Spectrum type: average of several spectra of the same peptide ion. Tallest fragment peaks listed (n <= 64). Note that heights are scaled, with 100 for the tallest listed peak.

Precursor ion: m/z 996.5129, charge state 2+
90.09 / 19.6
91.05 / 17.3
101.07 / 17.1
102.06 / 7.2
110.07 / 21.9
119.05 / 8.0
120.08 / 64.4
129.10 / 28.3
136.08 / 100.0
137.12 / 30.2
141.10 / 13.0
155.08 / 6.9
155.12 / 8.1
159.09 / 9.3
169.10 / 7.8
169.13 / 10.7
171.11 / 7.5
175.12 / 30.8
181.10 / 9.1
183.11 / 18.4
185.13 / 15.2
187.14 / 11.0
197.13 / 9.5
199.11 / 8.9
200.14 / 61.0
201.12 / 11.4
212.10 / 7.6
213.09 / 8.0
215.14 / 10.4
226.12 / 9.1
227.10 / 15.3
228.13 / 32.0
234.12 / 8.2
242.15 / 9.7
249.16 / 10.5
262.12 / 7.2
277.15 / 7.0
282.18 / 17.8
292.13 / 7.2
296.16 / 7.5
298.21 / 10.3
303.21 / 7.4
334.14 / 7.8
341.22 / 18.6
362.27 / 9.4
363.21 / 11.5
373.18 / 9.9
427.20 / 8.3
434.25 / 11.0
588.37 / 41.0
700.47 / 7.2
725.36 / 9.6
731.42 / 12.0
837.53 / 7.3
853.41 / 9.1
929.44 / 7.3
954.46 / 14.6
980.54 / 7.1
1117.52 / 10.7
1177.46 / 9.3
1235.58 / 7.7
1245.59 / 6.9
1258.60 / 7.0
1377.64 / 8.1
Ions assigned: y1 (175.12), y2 (303.21), y5 (731.42), b2 (262.12), a2 (234.12), Imm-Q (101.07), Imm-E (102.06), Imm-F (120.08), Imm-W (159.09)
Candidate peptides:
* NFDKGLQEITDWIEKR [0.90]
Mods: none | Molecular formula: C89H138N24O28 | Monoisotopic mass: 1991.0112 Da | Protein match: Esterase FrsA (frsA, P04335)

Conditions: The biological material was derived from Escherichia coli. Precursor fragmentation: HCD.